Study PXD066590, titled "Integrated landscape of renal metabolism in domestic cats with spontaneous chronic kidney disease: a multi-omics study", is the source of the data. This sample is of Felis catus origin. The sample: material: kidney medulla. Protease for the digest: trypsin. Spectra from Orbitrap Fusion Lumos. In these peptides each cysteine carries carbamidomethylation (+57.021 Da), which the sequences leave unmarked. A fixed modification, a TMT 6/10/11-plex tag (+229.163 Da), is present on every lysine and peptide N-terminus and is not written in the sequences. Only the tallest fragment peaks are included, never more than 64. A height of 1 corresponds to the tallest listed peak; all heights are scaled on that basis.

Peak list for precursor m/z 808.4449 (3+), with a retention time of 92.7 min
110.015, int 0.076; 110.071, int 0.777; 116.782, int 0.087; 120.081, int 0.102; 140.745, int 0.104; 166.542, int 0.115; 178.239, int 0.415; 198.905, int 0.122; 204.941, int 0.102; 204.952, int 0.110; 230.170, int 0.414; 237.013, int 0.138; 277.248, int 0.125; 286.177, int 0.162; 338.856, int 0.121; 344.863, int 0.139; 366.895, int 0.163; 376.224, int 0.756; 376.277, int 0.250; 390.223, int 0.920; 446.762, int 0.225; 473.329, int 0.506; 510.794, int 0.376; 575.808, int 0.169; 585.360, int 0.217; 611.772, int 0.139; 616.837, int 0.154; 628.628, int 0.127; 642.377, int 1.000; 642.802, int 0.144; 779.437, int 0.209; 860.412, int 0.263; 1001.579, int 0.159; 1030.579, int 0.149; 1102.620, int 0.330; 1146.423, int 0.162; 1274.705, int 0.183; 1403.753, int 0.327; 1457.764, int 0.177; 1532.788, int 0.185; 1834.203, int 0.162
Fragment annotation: y9+ (1001.579) | y10+ (1102.620) | y12+ (1274.705) | y13+ (1403.753) | b5+ (585.360) | b6+ (642.377) | b7+ (779.437) | b7++ (390.223) | b8++ (446.762) | b9++ (510.794) | b11-H2O++ (616.837) | internal TAL (286.177) | Imm-H (110.071) | intact tag (230.170)
Best candidate: GAVAGGHLQETATSVQTALLNR
Confidence in the match: fairly confident
Mods: only the fixed ones | Molecular formula: C100[13C]4H176N31[15N]O34 | Calculated monoisotopic mass: 2422.3131 Da | Error: -0.1 ppm | Matched intensity: 52% | Backbone bonds with an ion: 8 of 21 | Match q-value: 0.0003 | Precursor neutral mass: 2422.313 Da